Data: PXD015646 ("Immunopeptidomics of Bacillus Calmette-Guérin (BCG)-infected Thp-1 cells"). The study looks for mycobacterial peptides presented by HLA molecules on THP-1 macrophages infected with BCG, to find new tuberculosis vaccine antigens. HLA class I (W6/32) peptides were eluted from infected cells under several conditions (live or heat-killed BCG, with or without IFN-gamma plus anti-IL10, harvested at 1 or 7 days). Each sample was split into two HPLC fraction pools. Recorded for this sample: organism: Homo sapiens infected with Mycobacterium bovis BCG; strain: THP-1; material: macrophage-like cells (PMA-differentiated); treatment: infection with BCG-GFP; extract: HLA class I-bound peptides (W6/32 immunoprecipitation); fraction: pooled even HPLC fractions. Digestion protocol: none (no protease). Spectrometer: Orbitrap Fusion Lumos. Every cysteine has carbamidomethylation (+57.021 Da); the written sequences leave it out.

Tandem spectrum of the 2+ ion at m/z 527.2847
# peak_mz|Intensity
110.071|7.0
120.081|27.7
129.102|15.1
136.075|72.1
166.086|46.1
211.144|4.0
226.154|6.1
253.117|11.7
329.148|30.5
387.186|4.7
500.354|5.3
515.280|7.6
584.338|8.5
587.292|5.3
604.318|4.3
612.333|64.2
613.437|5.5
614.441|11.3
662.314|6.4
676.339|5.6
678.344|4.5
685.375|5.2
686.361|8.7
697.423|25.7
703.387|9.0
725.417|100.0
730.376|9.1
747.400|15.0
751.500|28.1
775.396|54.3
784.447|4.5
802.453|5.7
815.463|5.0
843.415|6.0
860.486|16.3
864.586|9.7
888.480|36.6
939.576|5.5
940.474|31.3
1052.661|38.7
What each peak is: 166.09 -> y1, 329.15 -> y2, 843.42 -> y7, 940.47 -> y8, 211.14 -> b2, 612.33 -> b6, 725.42 -> b7, 888.48 -> b8, 584.34 -> a6, 697.42 -> a7, 860.49 -> a8, 226.15 -> PK internal, 387.19 -> SDAL internal, 120.08 -> imm F, 136.08 -> imm Y
Ranking:
- IPKSDALYF [0.99]
Monoisotopic mass: 1052.5542 Da | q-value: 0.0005 | Neutral mass: 1052.555 Da